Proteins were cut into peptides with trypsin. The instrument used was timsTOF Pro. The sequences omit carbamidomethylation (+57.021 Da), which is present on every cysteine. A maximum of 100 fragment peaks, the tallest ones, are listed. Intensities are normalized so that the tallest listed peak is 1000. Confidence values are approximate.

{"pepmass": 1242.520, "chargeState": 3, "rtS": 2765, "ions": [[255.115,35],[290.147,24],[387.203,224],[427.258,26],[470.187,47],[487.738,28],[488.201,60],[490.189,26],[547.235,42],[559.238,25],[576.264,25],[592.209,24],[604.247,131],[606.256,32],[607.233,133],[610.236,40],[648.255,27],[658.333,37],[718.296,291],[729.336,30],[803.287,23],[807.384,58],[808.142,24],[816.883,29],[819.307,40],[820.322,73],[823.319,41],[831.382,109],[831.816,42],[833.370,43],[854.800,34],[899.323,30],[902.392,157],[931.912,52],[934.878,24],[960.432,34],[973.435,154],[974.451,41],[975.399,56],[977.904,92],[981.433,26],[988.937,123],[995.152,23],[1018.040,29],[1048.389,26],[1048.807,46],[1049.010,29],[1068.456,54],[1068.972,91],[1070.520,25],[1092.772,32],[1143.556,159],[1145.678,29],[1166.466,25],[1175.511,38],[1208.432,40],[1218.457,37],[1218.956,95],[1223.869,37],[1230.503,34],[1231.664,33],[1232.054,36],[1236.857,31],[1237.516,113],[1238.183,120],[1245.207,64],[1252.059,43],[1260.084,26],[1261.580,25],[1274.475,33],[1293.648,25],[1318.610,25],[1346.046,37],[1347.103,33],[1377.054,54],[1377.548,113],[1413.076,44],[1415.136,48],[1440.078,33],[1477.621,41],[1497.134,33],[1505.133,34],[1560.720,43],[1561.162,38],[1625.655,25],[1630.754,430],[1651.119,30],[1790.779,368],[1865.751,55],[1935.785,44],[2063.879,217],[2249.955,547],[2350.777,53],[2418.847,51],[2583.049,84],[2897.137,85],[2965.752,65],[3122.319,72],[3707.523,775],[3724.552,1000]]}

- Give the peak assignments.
  - y2, 290.147
- y3, 387.203
- y4, 547.235
- y5, 604.247
- y6, 718.296
- y7, 831.382
- y9, 973.435
- y11, 1143.556
- y15, 1630.754
- y16, 1790.779
- y18++, 988.937
- y19, 2063.879
- y21, 2249.955
- y24++, 1260.084
- b5, 607.233
- b7, 819.307
- b13, 1377.548
- b19, 1935.785
- b24, 2583.049
- b30, 3122.319
- y15-NH3++, 807.384
- prec-NH3+++, 1236.857

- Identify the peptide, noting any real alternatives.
  1. QFNGCPDTDGDGIVDASDACPNEFGLAALNGCPDR: 0.98

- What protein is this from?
  Thrombospondin type 3 repeat-containing protein (SAMN05444388_109118, A0A1M5S404), residues 241 to 275.

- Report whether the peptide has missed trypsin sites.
  No site was missed.

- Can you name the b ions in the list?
  b5, b7, b13, b19, b24 and b30.